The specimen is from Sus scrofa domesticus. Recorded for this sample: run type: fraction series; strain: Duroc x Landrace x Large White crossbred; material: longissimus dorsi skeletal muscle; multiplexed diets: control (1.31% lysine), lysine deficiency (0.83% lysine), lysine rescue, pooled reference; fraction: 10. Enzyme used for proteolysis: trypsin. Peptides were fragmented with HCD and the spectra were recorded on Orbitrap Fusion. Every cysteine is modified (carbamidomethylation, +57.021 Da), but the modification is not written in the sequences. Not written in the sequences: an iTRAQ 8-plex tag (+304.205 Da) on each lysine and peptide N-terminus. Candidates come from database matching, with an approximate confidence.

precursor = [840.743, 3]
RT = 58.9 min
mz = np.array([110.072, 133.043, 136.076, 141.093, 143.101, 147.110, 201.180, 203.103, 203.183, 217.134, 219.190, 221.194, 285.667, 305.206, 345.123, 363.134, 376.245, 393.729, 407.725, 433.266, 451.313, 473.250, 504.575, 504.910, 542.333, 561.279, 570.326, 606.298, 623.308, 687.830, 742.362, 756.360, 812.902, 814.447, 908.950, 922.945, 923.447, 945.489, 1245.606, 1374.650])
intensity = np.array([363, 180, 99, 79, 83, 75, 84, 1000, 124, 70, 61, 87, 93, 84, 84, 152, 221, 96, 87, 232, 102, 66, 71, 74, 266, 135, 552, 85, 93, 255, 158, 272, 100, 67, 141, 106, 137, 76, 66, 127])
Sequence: AGHPFMWNEHLGYVLTCPS
P(correct): 99%
PTMs: only the fixed ones; Molecular formula: C108[13C]7H166N29[15N]O30S2; Calculated monoisotopic mass: 2519.2033 Da; Share of listed intensity explained: 74%; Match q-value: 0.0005; Specificity: one end was not made by the enzyme; Order not shown by the fragments: P4-F5, W7-N8, G12-Y13, V14-T16, P18-S19
Peak labels:
203.103,y2
570.326,b3
110.072,immonium H
756.360,b10^2
542.333,a3
687.830,b9^2
433.266,b2
376.245,b1
133.043,immonium C(cam)
363.134,y3
923.447,b13^2 isotope
1374.650,b9
922.945,b13^2
812.902,b11^2
136.076,immonium Y
623.308,b8^2
285.667,b3^2
407.725,b5^2
345.123,y3-H2O
945.489,b6
814.447,b5
1245.606,b8
473.250,b6^2